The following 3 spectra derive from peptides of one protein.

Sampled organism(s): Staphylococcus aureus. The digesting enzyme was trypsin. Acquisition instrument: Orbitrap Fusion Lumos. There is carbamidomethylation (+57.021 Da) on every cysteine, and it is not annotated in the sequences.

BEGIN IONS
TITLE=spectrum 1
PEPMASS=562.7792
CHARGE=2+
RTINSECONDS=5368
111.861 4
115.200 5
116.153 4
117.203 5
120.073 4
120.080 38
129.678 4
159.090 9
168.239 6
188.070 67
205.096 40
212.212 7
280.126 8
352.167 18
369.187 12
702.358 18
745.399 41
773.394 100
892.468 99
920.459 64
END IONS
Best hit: RPDYIGAFW
Certainty: 0.99
Alternative assignments: -
Labelled peaks: 120.080: imm(F) | 159.090: imm(W) | 205.096: y1+ | 352.167: y2+ | 369.187: b3+ | 702.358: b6+ | 745.399: a7+ | 773.394: b7+ | 892.468: a8+ | 920.459: b8+

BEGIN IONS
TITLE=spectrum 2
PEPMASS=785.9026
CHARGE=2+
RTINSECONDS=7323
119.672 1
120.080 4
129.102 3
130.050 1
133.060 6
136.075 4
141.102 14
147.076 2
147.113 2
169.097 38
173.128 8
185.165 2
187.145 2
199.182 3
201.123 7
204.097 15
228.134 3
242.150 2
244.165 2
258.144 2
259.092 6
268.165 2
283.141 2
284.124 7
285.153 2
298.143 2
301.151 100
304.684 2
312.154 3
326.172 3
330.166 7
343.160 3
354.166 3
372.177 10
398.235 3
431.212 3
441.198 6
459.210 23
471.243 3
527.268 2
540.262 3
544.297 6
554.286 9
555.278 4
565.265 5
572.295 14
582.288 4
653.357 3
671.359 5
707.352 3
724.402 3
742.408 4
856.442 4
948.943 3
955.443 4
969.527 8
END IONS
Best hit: SIEEIVANLDSVPAN
Certainty: 0.99
Alternative assignments: -
Labelled peaks: 133.060: y1+ | 141.102: internal PA-CO | 169.097: internal PA | 173.128: a2+ | 201.123: b2+ | 204.097: y2+ | 228.134: internal NL | 259.092: internal EE | 268.165: internal VPA | 283.141: y3-H2O+ | 284.124: y3-NH3+ | 301.151: y3+ | 312.154: b3-H2O+ | 330.166: b3+ | 343.160: internal NLD | 354.166: internal IEE-H2O | 372.177: internal IEE | 431.212: a4+ | 441.198: b4-H2O+ | 459.210: b4+ | 471.243: internal EEIV | 544.297: a5+ | 554.286: b5-H2O+ | 572.295: b5+ | 653.357: b6-H2O+ | 671.359: b6+ | 742.408: b7+ | 856.442: b8+ | 969.527: b9+

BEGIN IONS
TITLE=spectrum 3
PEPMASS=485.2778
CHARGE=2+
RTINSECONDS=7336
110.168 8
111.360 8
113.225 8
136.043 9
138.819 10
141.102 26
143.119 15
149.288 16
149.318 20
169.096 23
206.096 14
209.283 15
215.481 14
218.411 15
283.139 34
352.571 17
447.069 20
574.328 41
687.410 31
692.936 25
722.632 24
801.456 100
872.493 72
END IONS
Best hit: PANIQTAVR
Certainty: 0.99
Alternative assignments: -
Labelled peaks: 141.102: a2+ | 169.096: b2+ | 283.139: b3+ | 574.328: y5+ | 687.410: y6+ | 801.456: y7+ | 872.493: y8+

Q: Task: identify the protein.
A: Superoxide dismutase [Mn/Fe] 1 (sodA, P0A0J1).

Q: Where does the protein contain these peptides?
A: SIEEIVANLDSVPAN (52-66), PANIQTAVR (64-72), RPDYIGAFW (175-183).

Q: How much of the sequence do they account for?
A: Of 199 residues, they cover 30 (15%).